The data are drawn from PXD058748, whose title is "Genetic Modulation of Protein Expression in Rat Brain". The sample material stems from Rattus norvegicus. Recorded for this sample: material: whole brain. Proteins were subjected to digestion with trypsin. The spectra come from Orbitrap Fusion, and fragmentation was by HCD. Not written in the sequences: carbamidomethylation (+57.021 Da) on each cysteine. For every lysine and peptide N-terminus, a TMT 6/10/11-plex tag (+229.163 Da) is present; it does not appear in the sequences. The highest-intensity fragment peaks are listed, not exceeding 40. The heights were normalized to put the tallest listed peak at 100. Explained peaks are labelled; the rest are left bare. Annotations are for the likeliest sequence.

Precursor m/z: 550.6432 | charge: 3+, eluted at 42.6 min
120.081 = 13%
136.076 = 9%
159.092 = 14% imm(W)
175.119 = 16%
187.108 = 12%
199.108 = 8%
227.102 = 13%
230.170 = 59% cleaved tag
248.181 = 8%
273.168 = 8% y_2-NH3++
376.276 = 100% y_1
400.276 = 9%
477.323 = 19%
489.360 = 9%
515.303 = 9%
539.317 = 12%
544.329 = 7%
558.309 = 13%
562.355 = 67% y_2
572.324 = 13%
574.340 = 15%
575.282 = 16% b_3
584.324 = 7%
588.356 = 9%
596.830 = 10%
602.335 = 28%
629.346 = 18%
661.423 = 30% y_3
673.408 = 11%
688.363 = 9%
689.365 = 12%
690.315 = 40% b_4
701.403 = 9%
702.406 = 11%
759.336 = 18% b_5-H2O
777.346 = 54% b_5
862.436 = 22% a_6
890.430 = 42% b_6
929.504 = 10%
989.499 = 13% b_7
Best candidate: TEDDSLVVWK, probability 99%
Chemical formula: C69[13C]8H122N14[15N]2O23 | Precursor error: -0.0 ppm | Bond coverage: 7 of 9 | Species: Rattus norvegicus | Stretches of unproven order: T1-D3